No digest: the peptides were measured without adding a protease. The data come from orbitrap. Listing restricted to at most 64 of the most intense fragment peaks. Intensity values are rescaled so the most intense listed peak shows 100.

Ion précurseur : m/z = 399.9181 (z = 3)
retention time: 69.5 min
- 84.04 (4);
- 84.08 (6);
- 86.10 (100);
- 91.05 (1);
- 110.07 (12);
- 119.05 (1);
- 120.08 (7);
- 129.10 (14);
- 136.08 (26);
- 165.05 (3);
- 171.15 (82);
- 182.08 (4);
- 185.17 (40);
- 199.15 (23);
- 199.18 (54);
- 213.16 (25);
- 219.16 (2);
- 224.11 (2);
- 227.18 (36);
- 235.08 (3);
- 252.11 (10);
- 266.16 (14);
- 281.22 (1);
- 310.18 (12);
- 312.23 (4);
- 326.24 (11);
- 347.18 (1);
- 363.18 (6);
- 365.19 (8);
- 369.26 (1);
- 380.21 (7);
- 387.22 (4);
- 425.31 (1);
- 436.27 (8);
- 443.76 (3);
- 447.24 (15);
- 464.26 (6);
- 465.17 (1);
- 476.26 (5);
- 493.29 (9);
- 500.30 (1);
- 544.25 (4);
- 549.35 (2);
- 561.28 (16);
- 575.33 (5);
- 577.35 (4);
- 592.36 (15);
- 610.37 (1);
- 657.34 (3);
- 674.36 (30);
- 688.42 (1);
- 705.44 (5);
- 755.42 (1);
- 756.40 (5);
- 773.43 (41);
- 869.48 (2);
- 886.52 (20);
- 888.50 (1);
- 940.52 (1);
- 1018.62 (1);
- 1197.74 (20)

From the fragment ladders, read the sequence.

The precursor at m/z 399.9181, charge 3+, has a neutral mass of 1196.732 Da.

In the y series, reading runs from the C-terminus and begins at water plus a proton (19.018):
y1 182.08: +163.06 = Y
y2 310.18: +128.10 = K
y3 447.24: +137.06 = H
y4 561.28: +114.04 = N
y5 674.36: +113.08 = L/I
y6 773.43: +99.07 = V
y7 886.52: +113.09 = L/I
Whole peptide (MH+) minus the last y ion: 311.22 = a gap, left open

From a start of one proton (1.007), the b ions read from the N-terminal end:
b2 199.15: +198.14 = tentatively V + V
b3 312.23: +113.08 = L/I
b4 425.31: +113.08 = L/I

Together the steps give <198.14>LLVLNHKY, with each open stretch written as its mass. Mass does not tell L from I, so L stands for either.

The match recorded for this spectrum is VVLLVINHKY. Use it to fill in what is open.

VV accounts for the 198.14 gap (calc. 198.137).
Total: 1196.728 Da calculated, 1196.732 Da from the precursor.

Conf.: firm
Peaks accounted for:
86.10,immonium L/I
171.15,a2
199.18,LL-CO internal
773.43,y6
185.17,VL-CO internal
227.18,LL internal
674.36,y5
136.08,immonium Y
213.16,VL internal
199.15,b2
1197.74,p
886.52,y7
561.28,y4
447.24,y3
266.16,HK internal
310.18,y2
110.07,immonium H
326.24,VLL internal
252.11,NH internal
493.29,INHK internal
365.19,INH internal
380.21,NHK internal
84.08,immonium K-NH3
464.26,VINH internal
756.40,y6-NH3
544.25,y4-NH3
387.22,y6^2
312.23,b3
182.08,y1
443.76,y7^2
657.34,y5-NH3
224.11,NH-CO internal
425.31,b4
500.30,y8^2